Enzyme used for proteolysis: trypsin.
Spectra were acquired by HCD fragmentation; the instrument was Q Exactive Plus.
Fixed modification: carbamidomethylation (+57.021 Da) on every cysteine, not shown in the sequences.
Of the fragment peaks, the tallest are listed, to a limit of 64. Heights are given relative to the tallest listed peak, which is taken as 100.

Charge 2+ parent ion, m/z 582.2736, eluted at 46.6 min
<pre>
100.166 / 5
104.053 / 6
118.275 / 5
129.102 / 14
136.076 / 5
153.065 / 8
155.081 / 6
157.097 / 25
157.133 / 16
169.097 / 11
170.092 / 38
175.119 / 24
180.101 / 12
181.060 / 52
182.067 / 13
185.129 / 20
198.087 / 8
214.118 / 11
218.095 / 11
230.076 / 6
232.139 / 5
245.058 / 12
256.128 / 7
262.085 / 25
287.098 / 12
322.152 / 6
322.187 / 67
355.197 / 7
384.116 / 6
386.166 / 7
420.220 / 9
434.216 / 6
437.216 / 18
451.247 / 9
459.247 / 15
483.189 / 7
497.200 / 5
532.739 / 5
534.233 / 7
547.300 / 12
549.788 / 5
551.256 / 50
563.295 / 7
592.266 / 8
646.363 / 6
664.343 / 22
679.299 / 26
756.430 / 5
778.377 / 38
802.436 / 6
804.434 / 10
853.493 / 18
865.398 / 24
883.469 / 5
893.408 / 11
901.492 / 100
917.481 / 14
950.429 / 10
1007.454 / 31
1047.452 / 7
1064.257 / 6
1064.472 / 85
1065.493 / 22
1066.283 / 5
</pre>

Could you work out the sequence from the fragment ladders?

From precursor m/z 582.2736 and charge 2+, the neutral mass comes to 1162.533 Da.

y series (read from the C-terminus; start 19.018, water plus a proton):
y1 175.119: +156.101 = R
y2 322.187: +147.068 = F
y3 437.216: +115.029 = D
y4 551.256: +114.040 = N
y5 664.343: +113.087 = L/I
y6 778.377: +114.034 = N
y7 893.408: +115.031 = D
y8 950.429: +57.021 = G
y9 1007.454: +57.025 = G
y10 1064.472: +57.018 = G
Interval from the last y ion to the full peptide (MH+): 99.07 = V

Series: b; read from: N-terminus; start: a proton (1.007):
b? 157.097: +156.090 = possibly R, or G + V
b? 214.118: +57.021 = G
b? 386.166: +172.048 = possibly D + G

The assignment is VGGGDNLNDFR, and calculation gives its mass as 1162.537 Da. Telling L from I takes more than these masses.

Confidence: very strong
What each peak is:
129.102  a2
157.097  b2
175.119  y1
214.118  b3
230.076  internal DN
287.098  internal GDN
322.187  y2
386.166  b5
437.216  y3
532.739  y10 2+
534.233  y4-NH3
551.256  y4
664.343  y5
778.377  y6
893.408  y7
950.429  y8
1007.454  y9
1047.452  y10-NH3
1064.472  y10
Probably co-isolated: NM[+15.9949]PGTVIAMGR (2+), giving y2 232.139, b2 262.085, y4 434.216, y5 547.300, y8 804.434, y9 901.492